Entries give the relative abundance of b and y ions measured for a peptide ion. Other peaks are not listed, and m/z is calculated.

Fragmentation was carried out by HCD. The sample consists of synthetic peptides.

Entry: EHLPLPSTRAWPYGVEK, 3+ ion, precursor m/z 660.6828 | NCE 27
147.1128 20 "y1"
267.1088 250 "b2"
276.1554 30 "y2"
380.1928 270 "b3"
432.2453 20 "y4"
692.3614 40 "y6"
695.8593 190 "y12^2"
752.4014 30 "y13^2"
800.9277 999 "y14^2"
803.4122 10 "b14^2"
857.4698 300 "y15^2"
1390.7114 40 "y12"

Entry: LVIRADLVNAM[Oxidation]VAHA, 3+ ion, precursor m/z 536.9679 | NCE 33
213.1598 120 "b2"
227.1139 360 "y2"
298.1510 170 "y3"
308.1496 40 "y6^2"
334.7081 60 "b6^2"
365.1711 50 "y7^2"
391.2502 20 "b7^2"
397.2194 140 "y4"
482.3449 10 "b4"
497.8058 30 "b9^2"
533.3244 20 "b10^2"
544.2548 160 "y5"
615.2919 190 "y6"
668.4090 739 "b6"
698.8719 150 "y13^2"
729.3348 400 "y7"
748.4061 50 "y14^2"
781.4930 999 "b7"
828.4033 20 "y8"
880.5615 250 "b8"
994.6044 60 "b9"
1065.6415 20 "b10"

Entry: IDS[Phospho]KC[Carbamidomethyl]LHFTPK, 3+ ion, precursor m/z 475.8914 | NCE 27
147.1128 350 "y1"
229.1183 290 "b2"
244.1656 999 "y2"
315.1739 180 "y5^2"
345.2133 270 "y3"
396.1166 40 "b3"
451.7313 190 "y7^2"
467.6963 150 "b7^2"
492.2816 330 "y4"
515.7787 230 "y8^2"
541.2305 70 "b8^2"
591.7543 290 "b9^2"
629.3406 280 "y5"
640.2807 50 "b10^2"
656.7914 370 "y10^2"
684.2422 50 "b5"
742.4246 170 "y6"
902.4553 310 "y7"

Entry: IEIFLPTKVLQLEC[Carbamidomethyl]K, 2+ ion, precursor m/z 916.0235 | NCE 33
147.1128 70 "y1"
243.1339 949 "b2"
307.1435 350 "y2"
356.2180 729 "b3"
436.1860 70 "y3"
503.2864 390 "b4"
509.2917 20 "y8^2"
549.2701 120 "y4"
559.8156 10 "y9^2"
608.3419 200 "y10^2"
616.3705 40 "b5"
664.8840 90 "y11^2"
677.3287 100 "y5"
738.4182 40 "y12^2"
790.4128 180 "y6"
794.9602 80 "y13^2"
859.4815 30 "y14^2"
889.4811 110 "y7"
1017.5761 70 "y8"
1041.6343 40 "b9"
1118.6238 70 "y9"
1154.7184 30 "b10"
1215.6765 999 "y10"
1282.7770 20 "b11"
1328.7606 130 "y11"
1475.8291 90 "y12"
1524.9036 20 "b13"
1588.9131 30 "y13"

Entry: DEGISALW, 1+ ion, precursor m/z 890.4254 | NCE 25
205.0972 120 "y1"
245.0768 50 "b2"
302.0983 390 "b3"
318.1812 200 "y2"
389.2183 40 "y3"
415.1823 260 "b4"
476.2504 180 "y4"
502.2144 140 "b5"
573.2515 999 "b6"
589.3344 20 "y5"
646.3559 30 "y6"
686.3356 719 "b7"

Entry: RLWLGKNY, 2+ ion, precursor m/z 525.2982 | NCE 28
182.0812 60 "y1"
270.1924 60 "b2"
296.1241 310 "y2"
377.7398 60 "b6^2"
424.2191 30 "y3"
434.7612 450 "b7^2"
456.2718 80 "b3"
481.2405 80 "y4"
569.3558 300 "b4"
626.3773 340 "b5"
754.4722 999 "b6"
868.5152 60 "b7"

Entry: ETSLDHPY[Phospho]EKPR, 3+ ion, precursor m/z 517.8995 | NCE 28
231.0975 40 "b2"
272.1717 60 "y2"
400.2667 30 "y3"
435.1995 470 "y6^2"
503.7289 420 "y7^2"
529.3093 20 "y4"
561.2424 769 "y8^2"
617.7844 320 "y9^2"
661.3005 999 "y10^2"
711.8243 90 "y11^2"
772.3389 20 "y5"
869.3917 440 "y6"

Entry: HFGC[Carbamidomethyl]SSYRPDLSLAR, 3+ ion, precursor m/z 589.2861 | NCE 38
175.1190 609 "y1"
246.1561 40 "y2"
285.1346 619 "b2"
342.1561 20 "b3"
359.2401 40 "y3"
386.2216 20 "y7^2"
446.2722 70 "y4"
464.2722 30 "y8^2"
498.2112 10 "b8^2"
502.1867 10 "b4"
545.8038 30 "y9^2"
559.3562 649 "y5"
604.2511 50 "b10^2"
632.8359 90 "y11^2"
660.7932 20 "b11^2"
674.3832 50 "y6"
676.2508 20 "b6"
704.3091 50 "b12^2"
712.8512 130 "y12^2"
741.3619 939 "y13^2"
760.8512 10 "b13^2"
771.4359 549 "y7"
814.8961 999 "y14^2"

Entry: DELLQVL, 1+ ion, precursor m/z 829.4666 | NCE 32
132.1019 100 "y1"
231.1703 20 "y2"
245.0768 779 "b2"
358.1609 999 "b3"
359.2289 40 "y3"
471.2449 270 "b4"
599.3035 80 "b5"
698.3719 70 "b6"

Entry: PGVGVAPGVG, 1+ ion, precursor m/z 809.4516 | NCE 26
254.1499 40 "b3"
311.1714 30 "b4"
329.1819 110 "y4"
400.2191 180 "y5"
410.2398 100 "b5"
481.2769 999 "b6"
578.3297 30 "b7"
635.3511 30 "b8"
734.4196 300 "b9"

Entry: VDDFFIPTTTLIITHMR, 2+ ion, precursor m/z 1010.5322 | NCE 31
175.1190 10 "y1"
215.1026 10 "b2"
330.1296 110 "b3"
443.2184 30 "y3"
477.1980 70 "b4"
544.2661 50 "y4"
624.2664 90 "b5"
642.3607 60 "y11^2"
657.3501 40 "y5"
698.9027 20 "y12^2"
737.3505 20 "b6"
770.4341 40 "y6"
883.5182 30 "y7"
984.5659 30 "y8"
1085.6135 20 "y9"
1186.6613 30 "y10"
1283.7140 999 "y11"
1396.7981 80 "y12"
1543.8665 30 "y13"

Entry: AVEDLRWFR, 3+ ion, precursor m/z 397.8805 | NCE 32
171.1128 80 "b2"
175.1190 380 "y1"
322.1874 70 "y2"
389.2296 999 "y5^2"
446.7430 130 "y6^2"
508.2667 150 "y3"
511.2643 410 "y7^2"
560.7985 230 "y8^2"

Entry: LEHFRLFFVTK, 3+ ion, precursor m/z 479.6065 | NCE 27
147.1128 130 "y1"
243.1339 130 "b2"
248.1605 130 "y2"
342.1848 40 "b5^2"
347.2289 30 "y3"
380.1928 70 "b3"
398.7269 20 "b6^2"
455.7791 40 "y7^2"
472.2610 80 "b7^2"
494.2973 40 "y4"
529.3133 250 "y8^2"
545.7953 200 "b8^2"
595.3295 110 "b9^2"
597.8428 999 "y9^2"
641.3657 20 "y5"
645.8533 50 "b10^2"
662.3641 509 "y10^2"
754.4498 20 "y6"
796.4464 10 "b6"
943.5148 30 "b7"
1057.6193 10 "y8"
1090.5833 40 "b8"
1189.6517 20 "b9"

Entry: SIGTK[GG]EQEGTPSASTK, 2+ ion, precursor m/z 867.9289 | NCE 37
147.1128 150 "y1"
201.1234 140 "b2"
248.1605 160 "y2"
258.1448 120 "b3"
335.1925 240 "y3"
359.1925 30 "b4"
406.2296 120 "y4"
493.2617 100 "y5"
590.3144 999 "y6"
691.3621 70 "y7"
730.3730 120 "b6"
748.3835 320 "y8"
877.4261 250 "y9"
987.4742 80 "b8"
1005.4847 90 "y10"
1134.5273 210 "y11"
1376.6652 40 "y12"
1534.7344 40 "y14"